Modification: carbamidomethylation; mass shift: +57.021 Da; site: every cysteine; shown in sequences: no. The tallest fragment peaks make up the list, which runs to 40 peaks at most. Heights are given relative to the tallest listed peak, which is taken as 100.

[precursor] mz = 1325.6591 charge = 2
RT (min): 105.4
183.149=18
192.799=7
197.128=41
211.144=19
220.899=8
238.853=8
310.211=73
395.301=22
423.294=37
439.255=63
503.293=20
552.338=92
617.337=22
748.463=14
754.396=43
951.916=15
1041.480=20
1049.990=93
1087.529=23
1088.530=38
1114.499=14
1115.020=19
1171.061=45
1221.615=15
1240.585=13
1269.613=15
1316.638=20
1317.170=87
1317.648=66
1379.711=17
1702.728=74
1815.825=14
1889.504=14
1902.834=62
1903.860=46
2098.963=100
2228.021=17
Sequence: LPVIEPVSINEENEGFEHNTQVR
Confidence in the match: confident, 99%
Modified residues: none; Formula: C115H180N32O40; Theoretical neutral mass: 2649.3035 Da; Error: +0.1 ppm; Explained intensity: 80%; Species: Homo sapiens
Ions assigned:
2098.96 → y18
1049.99 → y18^2+
552.34 → b5
1317.17 → p-NH3^2+
1702.73 → y14
310.21 → b3
439.26 → int. PVIE
1902.83 → y16
1171.06 → y20^2+
754.40 → y6
197.13 → int. PV
423.29 → b4
1087.53 → y9
617.34 → y5
395.30 → a4
503.29 → y4
1041.48 → y18-NH3^2+
1316.64 → p-H2O^2+
211.14 → b2
183.15 → a2
2228.02 → y19
951.92 → y16^2+
1815.83 → y15
1114.50 → y19^2+
748.46 → b7

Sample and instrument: Sampled organism(s): Homo sapiens. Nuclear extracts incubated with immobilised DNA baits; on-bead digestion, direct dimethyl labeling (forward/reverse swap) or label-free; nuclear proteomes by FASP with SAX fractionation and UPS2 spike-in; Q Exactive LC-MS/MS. Conditions of this sample: strain: K562; treatment: none (nuclear proteome); extract: nuclear extract, FASP digest; method: label-free, SAX fractionation; fraction: SAX pH 4. The digestion used trypsin. How were the ions fragmented? By HCD.